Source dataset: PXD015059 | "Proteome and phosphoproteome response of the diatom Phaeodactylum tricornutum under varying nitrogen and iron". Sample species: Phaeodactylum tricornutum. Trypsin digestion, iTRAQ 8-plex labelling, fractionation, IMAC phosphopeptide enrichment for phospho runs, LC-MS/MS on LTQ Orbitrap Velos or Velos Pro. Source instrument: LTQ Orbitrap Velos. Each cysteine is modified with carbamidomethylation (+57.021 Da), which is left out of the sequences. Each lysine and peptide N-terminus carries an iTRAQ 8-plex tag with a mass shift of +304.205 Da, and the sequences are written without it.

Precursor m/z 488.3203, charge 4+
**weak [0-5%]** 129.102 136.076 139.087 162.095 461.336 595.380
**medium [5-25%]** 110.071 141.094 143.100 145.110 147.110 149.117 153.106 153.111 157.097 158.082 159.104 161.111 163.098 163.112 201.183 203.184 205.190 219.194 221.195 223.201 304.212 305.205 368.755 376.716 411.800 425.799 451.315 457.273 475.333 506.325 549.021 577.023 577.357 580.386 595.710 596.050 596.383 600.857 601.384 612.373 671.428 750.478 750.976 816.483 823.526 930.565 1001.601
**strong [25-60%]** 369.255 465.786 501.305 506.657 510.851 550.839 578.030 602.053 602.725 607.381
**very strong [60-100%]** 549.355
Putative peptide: KIVAPPERK
Est. probability: 0.99
Mods: only the fixed ones
Formula: C68[13C]21H156N23[15N]3O21
Monoisotopic mass: 1949.2554 Da
Precursor error: -1.7 ppm
Bonds covered: 6 of 8
Neutral mass: 1949.252 Da
Order taken from the database: P5-E7
What each peak is: 304.212 -> y2++, 369.255 -> b1++, 425.799 -> b2++, 451.315 -> y1, 457.273 -> y5-NH3++, 465.786 -> y5++, 475.333 -> b3++, 501.305 -> y6++, 510.851 -> b4++, 550.839 -> y7++, 607.381 -> y8++, 750.478 -> b8++, 750.976 -> b8++ M+1, 816.483 -> y4-NH3, 930.565 -> y5, 1001.601 -> y6